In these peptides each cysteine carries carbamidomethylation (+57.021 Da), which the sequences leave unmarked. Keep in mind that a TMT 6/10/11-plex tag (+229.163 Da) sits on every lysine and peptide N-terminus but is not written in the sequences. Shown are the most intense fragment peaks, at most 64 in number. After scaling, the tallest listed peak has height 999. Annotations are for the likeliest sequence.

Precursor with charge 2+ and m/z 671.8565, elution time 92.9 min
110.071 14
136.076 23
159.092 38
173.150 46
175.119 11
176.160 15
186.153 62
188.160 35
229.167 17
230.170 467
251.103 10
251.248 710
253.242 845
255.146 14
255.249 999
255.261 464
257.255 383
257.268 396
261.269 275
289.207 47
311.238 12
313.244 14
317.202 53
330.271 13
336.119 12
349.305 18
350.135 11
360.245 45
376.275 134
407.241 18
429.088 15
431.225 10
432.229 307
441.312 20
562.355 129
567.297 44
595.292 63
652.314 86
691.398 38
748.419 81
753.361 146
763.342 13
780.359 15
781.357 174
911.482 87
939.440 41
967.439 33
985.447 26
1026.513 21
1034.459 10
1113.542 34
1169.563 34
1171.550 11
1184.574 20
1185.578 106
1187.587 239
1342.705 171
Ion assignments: 136.076 imm. Y, 159.092 imm. W, 230.170 cleaved tag, 289.207 a1, 317.202 b1, 376.275 y1, 432.229 b2, 562.355 y2, 567.297 a3, 595.292 b3, 652.314 b4, 691.398 y3, 748.419 y4, 753.361 a5, 763.342 b5-18, 781.357 b5, 911.482 y5, 939.440 a6, 967.439 b6, 1026.513 y6, 1342.705 p
Hits: {"SDYGEWK": "99%"}
PTMs: only the fixed ones
Elemental formula: C56[13C]8H93N11[15N]2O18
Matched intensity: 31%
Backbone bonds with an ion: 6 of 6
Protein match: Calreticulin (A0A3Q2G0E5)
Residues: 43-49
Measured neutral mass: 1341.698 Da
Order not shown by the fragments: none

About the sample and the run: Sample organism: Cyprinodon variegatus. Liver proteins extracted in urea/thiourea/CHAPS by sonication, acetone precipitated, trypsin digested, TMT10-plex labelled, pooled, high-pH reversed-phase fractionated into 8 fractions; nanoLC (EASY-nLC) ESI-MS/MS on LTQ Orbitrap Elite. The enzyme used for digestion was trypsin. Spectrometer: LTQ Orbitrap Elite.